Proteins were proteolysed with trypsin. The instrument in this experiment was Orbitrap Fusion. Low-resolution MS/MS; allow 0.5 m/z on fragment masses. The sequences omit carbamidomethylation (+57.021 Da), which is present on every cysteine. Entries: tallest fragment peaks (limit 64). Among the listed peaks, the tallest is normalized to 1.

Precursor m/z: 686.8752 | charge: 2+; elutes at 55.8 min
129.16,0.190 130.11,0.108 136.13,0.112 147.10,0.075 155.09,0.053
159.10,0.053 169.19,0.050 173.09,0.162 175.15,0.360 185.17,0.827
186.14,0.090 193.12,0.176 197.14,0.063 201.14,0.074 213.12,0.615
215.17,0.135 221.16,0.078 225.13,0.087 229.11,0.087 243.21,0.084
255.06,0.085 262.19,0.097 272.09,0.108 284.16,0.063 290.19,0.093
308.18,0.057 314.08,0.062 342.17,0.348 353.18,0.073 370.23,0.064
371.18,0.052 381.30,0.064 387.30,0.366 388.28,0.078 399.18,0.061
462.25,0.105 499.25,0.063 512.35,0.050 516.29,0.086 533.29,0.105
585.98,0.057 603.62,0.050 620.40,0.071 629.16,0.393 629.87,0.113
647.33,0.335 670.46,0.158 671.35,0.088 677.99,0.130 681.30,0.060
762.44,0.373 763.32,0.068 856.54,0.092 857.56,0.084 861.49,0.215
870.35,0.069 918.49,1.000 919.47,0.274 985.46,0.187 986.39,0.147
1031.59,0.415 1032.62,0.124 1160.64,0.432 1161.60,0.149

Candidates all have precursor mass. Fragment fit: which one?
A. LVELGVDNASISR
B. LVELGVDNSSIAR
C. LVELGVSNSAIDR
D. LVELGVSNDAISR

A

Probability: 0.99
Ions assigned:
| m/z | ion |
|---|---|
| 175.15 | y1 |
| 185.17 | a2 |
| 213.12 | b2 |
| 262.19 | y2 |
| 342.17 | b3 |
| 462.25 | y4 |
| 512.35 | b5 |
| 516.29 | y5-NH3 or y10^2 |
| 533.29 | y5 |
| 647.33 | y6 |
| 677.99 | precursor-H2O^2 |
| 762.44 | y7 |
| 763.32 | y7 isotope |
| 861.49 | y8 |
| 918.49 | y9 |
| 919.47 | y9 isotope |
| 1031.59 | y10 |
| 1032.62 | y10 isotope |
| 1160.64 | y11 |
| 1161.60 | y11 isotope |